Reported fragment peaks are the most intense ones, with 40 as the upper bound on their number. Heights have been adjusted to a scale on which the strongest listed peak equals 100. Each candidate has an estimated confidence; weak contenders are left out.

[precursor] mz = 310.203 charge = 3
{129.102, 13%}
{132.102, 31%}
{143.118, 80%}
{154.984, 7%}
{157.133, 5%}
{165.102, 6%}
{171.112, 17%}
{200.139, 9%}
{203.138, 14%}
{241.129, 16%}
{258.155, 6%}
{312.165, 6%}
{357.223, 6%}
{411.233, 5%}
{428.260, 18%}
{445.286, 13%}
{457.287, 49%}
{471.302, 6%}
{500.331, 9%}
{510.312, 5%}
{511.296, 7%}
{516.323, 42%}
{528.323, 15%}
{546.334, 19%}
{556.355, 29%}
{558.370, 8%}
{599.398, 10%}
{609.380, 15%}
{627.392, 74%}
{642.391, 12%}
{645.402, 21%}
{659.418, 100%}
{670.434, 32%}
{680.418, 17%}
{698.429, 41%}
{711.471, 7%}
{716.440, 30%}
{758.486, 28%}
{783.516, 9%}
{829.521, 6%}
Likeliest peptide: VAVTRAKAL
Confidence in the match: 99%
Other candidates: none in contention
Theoretical neutral mass: 927.5866 Da; Explained intensity: 44%; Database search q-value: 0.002; Neutral mass: 927.587 Da
Explained peaks:
{129.102, 13%} (unassigned)
{132.102, 31%} (y1)
{143.118, 80%} (a2)
{154.984, 7%} (unassigned)
{157.133, 5%} (unassigned)
{165.102, 6%} (unassigned)
{171.112, 17%} (b2)
{200.139, 9%} (unassigned)
{203.138, 14%} (y2)
{241.129, 16%} (unassigned)
{258.155, 6%} (unassigned)
{312.165, 6%} (unassigned)
{357.223, 6%} (internal-VTR)
{411.233, 5%} (unassigned)
{428.260, 18%} (internal-AVTR)
{445.286, 13%} (unassigned)
{457.287, 49%} (internal-TRAK)
{471.302, 6%} (unassigned)
{500.331, 9%} (unassigned)
{510.312, 5%} (unassigned)
{511.296, 7%} (unassigned)
{516.323, 42%} (unassigned)
{528.323, 15%} (unassigned)
{546.334, 19%} (unassigned)
{556.355, 29%} (unassigned)
{558.370, 8%} (y5)
{599.398, 10%} (unassigned)
{609.380, 15%} (unassigned)
{627.392, 74%} (unassigned)
{642.391, 12%} (y6-NH3)
{645.402, 21%} (unassigned)
{659.418, 100%} (y6)
{670.434, 32%} (unassigned)
{680.418, 17%} (unassigned)
{698.429, 41%} (unassigned)
{711.471, 7%} (unassigned)
{716.440, 30%} (unassigned)
{758.486, 28%} (y7)
{783.516, 9%} (unassigned)
{829.521, 6%} (y8)

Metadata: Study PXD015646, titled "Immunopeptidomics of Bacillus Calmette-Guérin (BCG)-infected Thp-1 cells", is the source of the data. Sample conditions: organism: Homo sapiens infected with Mycobacterium bovis BCG; strain: THP-1; material: macrophage-like cells (PMA-differentiated); treatment: infection with BCG-GFP; extract: HLA class I-bound peptides (W6/32 immunoprecipitation); fraction: pooled odd HPLC fractions. Enzyme field: none; sample not digested. Spectra were acquired on Orbitrap Fusion Lumos.